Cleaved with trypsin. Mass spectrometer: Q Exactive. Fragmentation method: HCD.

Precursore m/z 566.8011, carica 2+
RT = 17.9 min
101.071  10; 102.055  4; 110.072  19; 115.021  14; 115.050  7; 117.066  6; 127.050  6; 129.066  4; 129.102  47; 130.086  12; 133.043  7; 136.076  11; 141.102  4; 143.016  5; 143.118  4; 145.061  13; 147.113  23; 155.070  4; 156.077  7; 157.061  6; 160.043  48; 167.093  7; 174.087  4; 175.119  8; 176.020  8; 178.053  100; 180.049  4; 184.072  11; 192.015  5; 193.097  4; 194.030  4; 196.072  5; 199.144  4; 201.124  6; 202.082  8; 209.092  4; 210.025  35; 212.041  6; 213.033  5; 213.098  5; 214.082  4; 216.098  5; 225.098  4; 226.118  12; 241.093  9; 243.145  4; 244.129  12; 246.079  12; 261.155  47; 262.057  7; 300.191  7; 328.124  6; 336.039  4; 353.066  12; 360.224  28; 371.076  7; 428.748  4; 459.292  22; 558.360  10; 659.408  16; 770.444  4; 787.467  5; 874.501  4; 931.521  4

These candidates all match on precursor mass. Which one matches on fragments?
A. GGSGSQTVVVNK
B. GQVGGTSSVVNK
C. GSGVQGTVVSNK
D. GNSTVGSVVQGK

Which one? A, GGSGSQTVVVNK. The b and y ions that match come to 11 for A, 4 for B, 5 for C and 2 for D.

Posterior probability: 0.99
Fragment annotation: 147.113 (y1 +K), 261.155 (y2 +N), 360.224 (y3 +V), 459.292 (y4 +V), 558.360 (y5 +V), 659.408 (y6 +T), 787.467 (y7 +Q), 874.501 (y8 +S), 931.521 (y9 +G), 115.050 (b2 +GG), 202.082 (b3 +S), 129.102 (y1-H2O), 130.086 (y1-NH3), 243.145 (y2-H2O), 244.129 (y2-NH3), 770.444 (y7-NH3), 428.748 (y8-H2O++), 184.072 (b3-H2O), 241.093 (b4-H2O), 328.124 (b5-H2O), 174.087 (a3), 300.191 (internal TVV), 101.071 (Q immonium)